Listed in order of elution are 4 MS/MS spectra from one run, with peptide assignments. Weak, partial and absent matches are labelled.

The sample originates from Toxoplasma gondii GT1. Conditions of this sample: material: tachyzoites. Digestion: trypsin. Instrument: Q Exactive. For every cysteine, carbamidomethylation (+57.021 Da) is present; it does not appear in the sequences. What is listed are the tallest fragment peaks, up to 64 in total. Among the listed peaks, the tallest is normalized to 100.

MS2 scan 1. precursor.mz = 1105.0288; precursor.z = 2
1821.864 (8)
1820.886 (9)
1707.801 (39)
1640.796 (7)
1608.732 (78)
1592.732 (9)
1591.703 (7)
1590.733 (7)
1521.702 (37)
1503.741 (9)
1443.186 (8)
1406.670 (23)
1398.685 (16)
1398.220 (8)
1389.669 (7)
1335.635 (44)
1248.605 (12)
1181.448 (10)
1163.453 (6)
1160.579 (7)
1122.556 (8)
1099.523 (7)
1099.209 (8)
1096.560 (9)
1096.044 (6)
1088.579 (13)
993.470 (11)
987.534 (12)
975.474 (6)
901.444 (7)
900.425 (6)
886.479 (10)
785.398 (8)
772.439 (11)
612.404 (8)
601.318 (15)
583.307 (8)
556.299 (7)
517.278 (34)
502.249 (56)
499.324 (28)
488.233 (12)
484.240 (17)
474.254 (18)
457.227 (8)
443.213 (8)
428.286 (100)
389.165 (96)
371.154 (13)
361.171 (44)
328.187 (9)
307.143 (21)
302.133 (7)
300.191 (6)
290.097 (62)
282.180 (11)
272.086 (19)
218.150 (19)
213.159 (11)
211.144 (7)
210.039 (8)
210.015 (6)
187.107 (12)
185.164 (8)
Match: SSDVIVSN(deam)ASCTTNCLAPLAK
Certainty: 0.99
Ion assignments:
218.15: y2
428.29: y4
499.32: y5
612.40: y6
772.44: y7
886.48: y8
987.53: y9
1088.58: y10
1248.61: y11
1335.64: y12
1406.67: y13
1521.70: y14
1608.73: y15
1707.80: y16
1820.89: y17
290.10: b3
389.17: b4
502.25: b5
601.32: b6
1590.73: y15-18
1591.70: y15-17
272.09: b3-18
371.15: b4-18
484.24: b5-18
583.31: b6-18
361.17: a4
474.25: a5
185.16: internal VI-28
187.11: internal VS
211.14: internal PL
213.16: internal VI
282.18: internal LAP
300.19: internal IVS
302.13: internal SDV
328.19: internal DVI

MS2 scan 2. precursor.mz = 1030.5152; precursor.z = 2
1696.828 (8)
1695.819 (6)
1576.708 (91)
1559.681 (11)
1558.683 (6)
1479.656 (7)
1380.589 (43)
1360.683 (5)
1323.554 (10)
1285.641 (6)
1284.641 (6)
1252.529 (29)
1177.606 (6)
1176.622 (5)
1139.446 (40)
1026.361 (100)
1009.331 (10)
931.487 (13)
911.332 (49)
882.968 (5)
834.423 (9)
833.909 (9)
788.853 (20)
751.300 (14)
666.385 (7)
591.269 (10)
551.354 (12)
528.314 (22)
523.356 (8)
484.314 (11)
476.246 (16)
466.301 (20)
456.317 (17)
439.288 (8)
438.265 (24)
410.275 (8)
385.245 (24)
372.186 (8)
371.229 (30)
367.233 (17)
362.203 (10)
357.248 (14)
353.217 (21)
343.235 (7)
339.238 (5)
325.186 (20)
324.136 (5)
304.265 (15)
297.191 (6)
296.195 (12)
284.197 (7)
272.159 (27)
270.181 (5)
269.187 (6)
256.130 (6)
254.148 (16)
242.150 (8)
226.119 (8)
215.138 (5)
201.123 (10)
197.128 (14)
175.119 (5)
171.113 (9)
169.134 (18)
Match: VTLGLPVGALIN(deam)CCDNSGAK
Certainty: 0.99
Ion assignments:
362.20: y4
476.25: y5
591.27: y6
751.30: y7
911.33: y8
1026.36: y9
1139.45: y10
1252.53: y11
1323.55: y12
1380.59: y13
1479.66: y14
1576.71: y15
788.85: y15^2+
201.12: b2
371.23: b4
484.31: b5
1009.33: y9-17
1558.68: y15-18
1559.68: y15-17
296.20: b3-18
353.22: b4-18
466.30: b5-18
343.24: a4
456.32: a5
169.13: internal PV-28
171.11: internal LG
197.13: internal PV
215.14: internal TL
242.15: internal GAL
254.15: internal PVG
272.16: internal TLG
284.20: internal LGL
325.19: internal PVGA
367.23: internal GLPV
385.25: internal TLGL
551.35: internal PVGALI

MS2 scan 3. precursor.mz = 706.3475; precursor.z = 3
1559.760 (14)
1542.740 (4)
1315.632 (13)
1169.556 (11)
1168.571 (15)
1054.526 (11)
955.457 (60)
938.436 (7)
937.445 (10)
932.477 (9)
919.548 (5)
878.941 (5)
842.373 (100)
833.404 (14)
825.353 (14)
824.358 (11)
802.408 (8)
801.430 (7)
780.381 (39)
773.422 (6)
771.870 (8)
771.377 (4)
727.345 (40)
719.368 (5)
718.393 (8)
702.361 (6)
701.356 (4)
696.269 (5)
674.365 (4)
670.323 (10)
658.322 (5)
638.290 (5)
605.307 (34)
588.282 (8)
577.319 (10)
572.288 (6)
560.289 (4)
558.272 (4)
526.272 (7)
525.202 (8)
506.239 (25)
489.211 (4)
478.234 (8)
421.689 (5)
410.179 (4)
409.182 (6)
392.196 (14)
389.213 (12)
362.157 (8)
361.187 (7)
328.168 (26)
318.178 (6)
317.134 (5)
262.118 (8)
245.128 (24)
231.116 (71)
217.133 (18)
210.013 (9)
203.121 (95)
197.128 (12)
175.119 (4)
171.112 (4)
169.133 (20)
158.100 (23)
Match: MVMPVPFFNVIN(deam)GGSHAGNK
Certainty: 0.99
Ion assignments:
318.18: y3
389.21: y4
526.27: y5
670.32: y7
727.35: y8
842.37: y9
421.69: y9^2+
955.46: y10
478.23: y10^2+
1054.53: y11
1168.57: y12
1315.63: y13
658.32: y13^2+
1559.76: y15
780.38: y15^2+
231.12: b2
362.16: b3
558.27: b5
824.36: y9-18
825.35: y9-17
937.45: y10-18
938.44: y10-17
1542.74: y15-17
771.38: y15-18^2+
771.87: y15-17^2+
203.12: a2
169.13: internal PV-28
197.13: internal PV
217.13: internal PF-28
245.13: internal PF
262.12: internal FN
328.17: internal VMP
361.19: internal FNV
392.20: internal PFF
506.24: internal PFFN
605.31: internal PFFNV
702.36: internal PVPFFN
718.39: internal PFFNVI

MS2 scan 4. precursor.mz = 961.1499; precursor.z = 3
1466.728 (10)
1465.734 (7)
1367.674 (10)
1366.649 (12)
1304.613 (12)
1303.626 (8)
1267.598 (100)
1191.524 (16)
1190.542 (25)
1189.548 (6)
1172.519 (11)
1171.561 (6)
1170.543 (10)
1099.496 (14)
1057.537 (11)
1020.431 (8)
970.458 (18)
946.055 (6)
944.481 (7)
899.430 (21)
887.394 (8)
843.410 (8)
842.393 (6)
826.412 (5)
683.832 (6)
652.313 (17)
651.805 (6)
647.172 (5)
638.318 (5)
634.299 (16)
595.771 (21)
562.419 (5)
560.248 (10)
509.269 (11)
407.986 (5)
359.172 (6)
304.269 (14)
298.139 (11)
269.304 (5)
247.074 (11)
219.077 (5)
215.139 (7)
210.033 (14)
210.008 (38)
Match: N(deam)MITGTSQADVALLVVPAEAGGFEGAFSK
Certainty: 0.80
Other possibilities: NMITGTSQ(deam)ADVALLVVPAEAGGFEGAFSK 0.05; something unlisted 0.15
Too few site-determining ions to place the modification firmly.
Ion assignments, taking the likeliest candidate:
509.27: y5
638.32: y6
842.39: y8
899.43: y9
970.46: y10
1099.50: y11
1170.54: y12
1267.60: y13
634.30: y13^2+
1366.65: y14
683.83: y14^2+
1465.73: y15
247.07: b2
1020.43: b10
1190.54: b12
1303.63: b13
887.39: b9-18
1172.52: b12-18
219.08: a2
215.14: internal IT
298.14: internal PAE
1466.73: y15 isotope